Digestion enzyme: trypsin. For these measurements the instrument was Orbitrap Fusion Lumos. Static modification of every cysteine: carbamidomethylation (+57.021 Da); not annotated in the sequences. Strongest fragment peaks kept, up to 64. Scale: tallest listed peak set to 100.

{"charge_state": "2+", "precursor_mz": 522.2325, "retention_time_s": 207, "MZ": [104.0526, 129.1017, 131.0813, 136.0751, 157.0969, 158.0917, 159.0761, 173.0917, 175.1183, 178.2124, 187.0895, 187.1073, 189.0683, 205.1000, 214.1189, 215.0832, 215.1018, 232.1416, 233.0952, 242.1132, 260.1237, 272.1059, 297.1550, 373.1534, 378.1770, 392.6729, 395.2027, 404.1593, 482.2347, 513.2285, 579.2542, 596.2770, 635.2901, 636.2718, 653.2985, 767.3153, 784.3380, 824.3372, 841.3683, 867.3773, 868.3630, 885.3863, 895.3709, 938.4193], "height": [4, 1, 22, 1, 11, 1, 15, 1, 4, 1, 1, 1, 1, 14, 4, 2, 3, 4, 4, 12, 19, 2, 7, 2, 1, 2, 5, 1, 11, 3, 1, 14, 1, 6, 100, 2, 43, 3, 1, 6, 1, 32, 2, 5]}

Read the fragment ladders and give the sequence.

The neutral mass of the precursor (m/z 522.2325, 2+) is 1042.450 Da.

y ladder from the C-terminus, baseline water + proton = 19.018:
y1 175.1183: +156.1005 = R
y2 232.1416: +57.0233 = G
y3 395.2027: +163.0611 = Y
y4 482.2347: +87.0320 = S
y5 596.2770: +114.0423 = N
y6 653.2985: +57.0215 = G
y7 784.3380: +131.0395 = M
y8 885.3863: +101.0483 = T
Remainder from the last y ion to MH+: 158.07 = a gap consistent with A + S, or G + T

Take a proton (1.007) as the start and read the b series from the N-terminus:
b2 159.0761: +158.0688 = a gap consistent with A + S, or G + T
b3 260.1237: +101.0476 = T

That gives <158.0688>TMGNSYGR; these steps do not settle the rest.

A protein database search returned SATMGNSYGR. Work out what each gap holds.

158.0688: SA, 158.069 by calculation
Calculated mass 1042.450 Da; observed 1042.450 Da.

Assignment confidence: firm
Identified fragments:
imm M: 104.0526
a2: 131.0813
imm Y: 136.0751
y1-NH3: 158.0917
b2: 159.0761
AT internal: 173.0917
y1: 175.1183
MG internal: 189.0683
TM-CO internal: 205.1000
TM-H2O internal: 215.0832
y2: 232.1416
TM internal: 233.0952
b3-H2O: 242.1132
b3: 260.1237
b4-H2O: 373.1534
y3-NH3: 378.1770
y7^2: 392.6729
y3: 395.2027
TMGN internal: 404.1593
y4: 482.2347
p-H2O^2: 513.2285
y5-NH3: 579.2542
y5: 596.2770
y6-H2O: 635.2901
y6-NH3: 636.2718
y6: 653.2985
y7-NH3: 767.3153
y7: 784.3380
y8-H2O: 867.3773
y8-NH3: 868.3630
y8: 885.3863
y9-H2O: 938.4193